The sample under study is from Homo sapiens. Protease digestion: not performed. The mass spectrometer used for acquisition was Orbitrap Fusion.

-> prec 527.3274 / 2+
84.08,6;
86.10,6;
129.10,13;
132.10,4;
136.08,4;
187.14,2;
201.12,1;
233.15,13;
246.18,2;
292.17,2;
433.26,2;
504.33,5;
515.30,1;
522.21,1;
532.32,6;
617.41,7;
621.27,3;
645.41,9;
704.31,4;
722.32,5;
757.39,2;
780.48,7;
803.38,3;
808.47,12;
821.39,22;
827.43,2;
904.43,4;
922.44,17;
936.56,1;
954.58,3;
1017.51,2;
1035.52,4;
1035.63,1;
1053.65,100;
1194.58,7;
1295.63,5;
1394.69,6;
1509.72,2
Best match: RLYVIYKV
Assignment confidence: very likely
PTMs: none
Elemental formula: C52H84N12O11
Monoisotopic mass: 1052.6383 Da
Precursor error: +1.9 ppm
Matched intensity: 57%
Bond coverage: 5 of 7
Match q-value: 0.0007
Source protein: U2 small nuclear ribonucleoprotein A' (SNRPA1, P09661)
Residues: 132-139
Species: Homo sapiens
Precursor neutral mass: 1052.640 Da
Stretches of unproven order: R1-Y3
Peak annotations: 246.18 y2; 433.26 b3; 532.32 b4; 645.41 b5; 808.47 b6; 936.56 b7; 515.30 b4-NH3; 504.33 a4; 617.41 a5; 780.48 a6; 1053.65 p; 84.08 imm K-NH3; 86.10 imm L/I; 136.08 imm Y
Likely interfering peptide: KM(+15.99)MDVTVTI/2 at m/z 527.27, with 132.10 y1; 233.15 y2; 522.21 b4; 621.27 b5; 722.32 b6; 821.39 b7; 922.44 b8